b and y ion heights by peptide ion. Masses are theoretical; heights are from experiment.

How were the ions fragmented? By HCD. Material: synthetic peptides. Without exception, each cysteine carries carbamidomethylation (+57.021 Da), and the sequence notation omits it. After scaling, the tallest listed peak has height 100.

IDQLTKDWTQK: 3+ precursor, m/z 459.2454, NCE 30
[147.113, 20.96] [y1]
[229.118, 15.06] [b2]
[275.171, 6.84] [y2]
[339.166, 1.33] [y5(2+)]
[357.177, 14.58] [b3]
[376.219, 11.00] [y3]
[403.214, 5.80] [y6(2+)]
[453.738, 13.54] [y7(2+)]
[470.261, 0.40] [b4]
[510.280, 17.32] [y8(2+)]
[551.282, 0.73] [b9(2+)]
[562.298, 18.02] [y4]
[574.309, 16.31] [y9(2+)]
[631.822, 100.00] [y10(2+)]
[677.325, 22.34] [y5]
[805.420, 16.52] [y6]
[814.430, 0.48] [b7]
[906.468, 31.49] [y7]
[1019.552, 13.75] [y8]

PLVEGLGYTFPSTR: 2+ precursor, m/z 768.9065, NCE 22
[175.119, 2.77] [y1]
[211.144, 47.12] [b2]
[310.213, 31.23] [b3]
[363.199, 2.20] [y3]
[439.255, 36.50] [b4]
[460.251, 45.58] [y4]
[496.277, 13.43] [b5]
[607.320, 25.42] [y5]
[609.361, 44.19] [b6]
[663.838, 17.47] [y12(2+)]
[666.382, 13.62] [b7]
[708.367, 36.87] [y6]
[720.380, 2.94] [y13(2+)]
[829.445, 18.47] [b8]
[871.431, 31.18] [y7]
[928.452, 100.00] [y8]
[930.493, 12.23] [b9]
[1041.536, 20.79] [y9]
[1077.562, 19.45] [b10]
[1098.558, 56.64] [y10]
[1227.600, 54.98] [y11]
[1326.669, 45.31] [y12]
[1439.753, 3.01] [y13]

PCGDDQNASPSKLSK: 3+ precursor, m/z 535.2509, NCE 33
[147.113, 16.41] [y1]
[234.145, 12.24] [y2]
[258.091, 10.96] [b2]
[330.208, 22.56] [y6(2+)]
[373.724, 14.06] [y7(2+)]
[430.139, 29.76] [b4]
[545.166, 31.32] [b5]
[659.409, 100.00] [y6]
[673.225, 34.23] [b6]
[673.831, 13.00] [y13(2+)]
[746.441, 56.05] [y7]
[753.846, 10.42] [y14(2+)]
[787.268, 22.66] [b7]
[817.478, 11.97] [y8]
[858.305, 9.26] [b8]

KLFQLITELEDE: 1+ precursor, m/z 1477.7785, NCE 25
[517.313, 6.93] [b4]
[630.397, 31.71] [b5]
[743.481, 84.67] [b6]
[844.529, 35.77] [b7]
[973.572, 84.86] [b8]
[1086.656, 100.00] [b9]
[1089.531, 5.37] [y9]
[1215.698, 78.32] [b10]
[1330.725, 54.35] [b11]